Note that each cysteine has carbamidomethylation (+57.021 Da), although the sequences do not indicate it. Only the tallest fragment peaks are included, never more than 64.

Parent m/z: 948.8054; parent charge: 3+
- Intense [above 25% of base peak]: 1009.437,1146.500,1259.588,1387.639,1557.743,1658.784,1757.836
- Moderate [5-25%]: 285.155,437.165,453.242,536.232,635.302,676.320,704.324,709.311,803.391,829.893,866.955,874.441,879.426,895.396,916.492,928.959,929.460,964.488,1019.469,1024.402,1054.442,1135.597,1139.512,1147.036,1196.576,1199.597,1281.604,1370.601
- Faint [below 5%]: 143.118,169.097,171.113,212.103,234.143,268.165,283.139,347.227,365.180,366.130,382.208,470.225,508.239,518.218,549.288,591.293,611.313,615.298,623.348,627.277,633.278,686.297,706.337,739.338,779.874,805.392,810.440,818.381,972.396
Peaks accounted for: 234.143 -> y2 +SK | 347.227 -> y3 +L | 549.288 -> y5 +SD | 709.311 -> y6 +C | 895.396 -> y7 +W | 1009.437 -> y8 +N | 1146.500 -> y9 +H | 1259.588 -> y10 +I | 1387.639 -> y11 +Q | 1557.743 -> y13 +GI | 1658.784 -> y14 +T | 829.893 -> y14^2 | 1757.836 -> y15 +V | 879.426 -> y15^2 | 928.959 -> y16^2 +V | 964.488 -> y17^2 +A | 1147.036 -> y20^2 +SDY | 1196.576 -> y21^2 +V | 171.113 -> b2 +AV | 285.155 -> b3 +N | 382.208 -> b4 +P | 453.242 -> b5 +A | 1370.601 -> y11-17 | 365.180 -> b4-17 | 143.118 -> a2 | 169.097 -> int. PA | 212.103 -> int. NP | 268.165 -> int. PAV | 283.139 -> int. NPA | 366.130 -> int. SDY | 437.165 -> int. SDYA | 470.225 -> int. PAVSD | 929.460 -> y16^2 iso1
Candidate: AVNPAVSDYAVVTGIQIHNWCSDLSK - very high, 99%
PTMs: only the fixed ones
Elemental formula: C125H194N34O40S
Intensity explained: 76%
Backbone bonds with an ion: 19 of 25
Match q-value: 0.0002
From protein: Limiting CO2-inducible protein B/C beta carbonyic anhydrase domain-containing protein (PPAR00522_LOCUS7207, A0A7S0YBD0)

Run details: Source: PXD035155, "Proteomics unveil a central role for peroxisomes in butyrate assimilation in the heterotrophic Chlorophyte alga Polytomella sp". Material from Polytomella sp. SAG 198.80 was analysed. The study asks which metabolic pathways let the non-photosynthetic green alga Polytomella sp. assimilate butyrate, a volatile fatty acid found in dark fermentation effluents. Cells were grown on acetate or butyrate at 1 gC/L, sampled in exponential phase and compared by label-free quantitative proteomics, with three biological replicates per carbon source. The sample: strain: SAG 198.80; material: cells; medium: HAP medium with acetate (1 gC/L); time: exponential growth phase. Proteins were cut into peptides with trypsin. The peptides were measured on Q Exactive HF.